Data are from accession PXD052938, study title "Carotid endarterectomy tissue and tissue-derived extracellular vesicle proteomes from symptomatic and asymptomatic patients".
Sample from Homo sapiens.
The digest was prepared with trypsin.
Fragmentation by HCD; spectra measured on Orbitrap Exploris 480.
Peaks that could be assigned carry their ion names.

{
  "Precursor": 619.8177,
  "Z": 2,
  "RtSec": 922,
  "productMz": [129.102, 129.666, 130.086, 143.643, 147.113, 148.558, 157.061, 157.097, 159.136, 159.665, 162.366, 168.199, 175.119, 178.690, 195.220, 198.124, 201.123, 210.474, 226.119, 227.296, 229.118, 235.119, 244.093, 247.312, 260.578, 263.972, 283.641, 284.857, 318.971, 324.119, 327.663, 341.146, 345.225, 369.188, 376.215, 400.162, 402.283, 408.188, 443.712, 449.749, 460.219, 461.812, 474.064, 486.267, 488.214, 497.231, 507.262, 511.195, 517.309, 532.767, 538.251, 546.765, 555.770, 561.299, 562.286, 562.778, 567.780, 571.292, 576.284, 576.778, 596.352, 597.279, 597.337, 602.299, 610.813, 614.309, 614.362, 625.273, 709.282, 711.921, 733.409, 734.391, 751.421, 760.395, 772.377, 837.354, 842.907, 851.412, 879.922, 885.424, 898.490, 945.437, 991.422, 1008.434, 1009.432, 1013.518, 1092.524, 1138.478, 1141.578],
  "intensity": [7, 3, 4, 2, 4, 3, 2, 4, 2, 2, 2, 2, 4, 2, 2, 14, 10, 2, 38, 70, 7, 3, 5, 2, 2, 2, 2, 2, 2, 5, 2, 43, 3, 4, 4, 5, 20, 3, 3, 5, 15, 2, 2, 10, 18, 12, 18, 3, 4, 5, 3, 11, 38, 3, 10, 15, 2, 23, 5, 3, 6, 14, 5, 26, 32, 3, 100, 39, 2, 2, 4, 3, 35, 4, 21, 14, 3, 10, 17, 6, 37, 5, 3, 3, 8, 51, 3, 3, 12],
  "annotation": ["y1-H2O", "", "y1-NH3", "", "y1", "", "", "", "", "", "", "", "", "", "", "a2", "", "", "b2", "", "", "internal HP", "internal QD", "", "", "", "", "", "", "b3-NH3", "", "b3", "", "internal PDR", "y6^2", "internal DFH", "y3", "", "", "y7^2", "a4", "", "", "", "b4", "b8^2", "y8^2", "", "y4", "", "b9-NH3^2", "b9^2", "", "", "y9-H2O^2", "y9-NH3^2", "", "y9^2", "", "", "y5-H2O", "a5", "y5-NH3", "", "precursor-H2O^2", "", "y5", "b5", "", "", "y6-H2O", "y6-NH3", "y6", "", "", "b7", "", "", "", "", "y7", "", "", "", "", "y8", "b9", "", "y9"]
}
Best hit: PQDFHPDRVK, near certain, 99%
Intensity explained: 66%
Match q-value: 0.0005
Species: Homo sapiens
Neutral mass: 1237.621 Da
Termini: one end was not made by the enzyme